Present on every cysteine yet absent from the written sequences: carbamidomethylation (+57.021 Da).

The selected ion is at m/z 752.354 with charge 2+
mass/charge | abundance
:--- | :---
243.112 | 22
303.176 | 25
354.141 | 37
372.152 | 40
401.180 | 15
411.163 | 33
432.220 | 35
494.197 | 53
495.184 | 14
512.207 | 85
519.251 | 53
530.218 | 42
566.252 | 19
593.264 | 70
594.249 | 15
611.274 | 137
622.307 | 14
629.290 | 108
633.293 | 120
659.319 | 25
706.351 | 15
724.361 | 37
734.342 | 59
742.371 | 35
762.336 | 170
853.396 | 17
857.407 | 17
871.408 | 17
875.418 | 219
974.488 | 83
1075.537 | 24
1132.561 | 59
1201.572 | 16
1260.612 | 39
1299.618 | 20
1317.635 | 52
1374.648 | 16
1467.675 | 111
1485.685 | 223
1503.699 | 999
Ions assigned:
mz,ion
303.176,y3
354.141,b4-H2O
372.152,b4
411.163,b5-H2O
432.220,y4
512.207,b6-H2O
519.251,y5
530.218,b6
611.274,b7-H2O
629.290,b7
633.293,y6
659.319,y13++
724.361,b8-H2O
742.371,b8
762.336,y7
853.396,b9-H2O
857.407,y8-H2O
871.408,b9
875.418,y8
974.488,y9
1075.537,y10
1132.561,y11
1260.612,y12
1299.618,y13-H2O
1317.635,y13
1374.648,y14
1503.699,precursor
Best match: EGGQGTVLENSEGAR (very strong, 99%)
Modifications: none
Molecular formula: C59H98N20O26
Calculated monoisotopic mass: 1502.6961 Da
Matched intensity: 80%
Bonds covered: 12 of 14
Protein: Chaperone protein DnaK (dnaK, B2UKV6)
Position in protein: 20-34
Precursor neutral mass: 1502.693 Da

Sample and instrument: Species: Akkermansia muciniphila ATCC BAA-835. The digest was prepared with trypsin. Recorded on timsTOF Pro.